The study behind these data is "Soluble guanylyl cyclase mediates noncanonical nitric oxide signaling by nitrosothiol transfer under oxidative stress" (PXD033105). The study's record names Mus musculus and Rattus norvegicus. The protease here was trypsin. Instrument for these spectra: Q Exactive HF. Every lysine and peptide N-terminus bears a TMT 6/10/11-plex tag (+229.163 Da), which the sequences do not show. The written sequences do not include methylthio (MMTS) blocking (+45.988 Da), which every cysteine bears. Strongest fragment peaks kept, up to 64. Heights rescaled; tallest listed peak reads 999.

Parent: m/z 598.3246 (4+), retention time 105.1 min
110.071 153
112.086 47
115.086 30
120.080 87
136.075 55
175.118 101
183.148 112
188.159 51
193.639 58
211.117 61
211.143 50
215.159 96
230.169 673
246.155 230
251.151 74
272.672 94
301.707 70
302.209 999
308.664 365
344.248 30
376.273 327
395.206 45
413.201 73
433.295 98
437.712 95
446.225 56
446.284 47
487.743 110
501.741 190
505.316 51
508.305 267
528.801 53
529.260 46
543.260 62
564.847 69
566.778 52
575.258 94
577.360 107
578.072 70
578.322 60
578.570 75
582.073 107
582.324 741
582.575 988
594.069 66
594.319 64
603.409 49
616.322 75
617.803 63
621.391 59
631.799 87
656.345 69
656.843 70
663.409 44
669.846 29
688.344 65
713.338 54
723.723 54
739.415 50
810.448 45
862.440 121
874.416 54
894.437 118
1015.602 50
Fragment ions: 112.086 is Imm-R-NH3, 193.639 is b1^2+, 230.169 is whole tag, 251.151 is b2^2+, 302.209 is y3^2+, 308.664 is b3^2+, 376.273 is y1, 413.201 is int. PLSD, 437.712 is b6^2+, 501.741 is b7^2+, 508.305 is y7^2+, 564.847 is y8^2+, 575.258 is b8^2+, 582.324 is precursor-CH4SO^4+, 582.575 is precursor-CH4SO^4+ 13C, 594.069 is precursor-NH3^4+, 594.319 is precursor-NH3^4+ 13C, 603.409 is y3, 616.322 is b3, 621.391 is y9^2+, 631.799 is b9^2+, 688.344 is b10^2+, 713.338 is b4-NH3, 874.416 is b6, 894.437 is b14^2+, 1015.602 is y7
Hits:
#1 RDDNSGQM[Oxidation]LLPLSDARK (99%)
Modified residues: oxidation on M8
Elemental formula: C94[13C]8H174N28[15N]2O33S
Theoretical neutral mass: 2389.2789 Da
Backbone bonds with an ion: 10 of 16
Organism: Rattus norvegicus
Observed mass: 2389.269 Da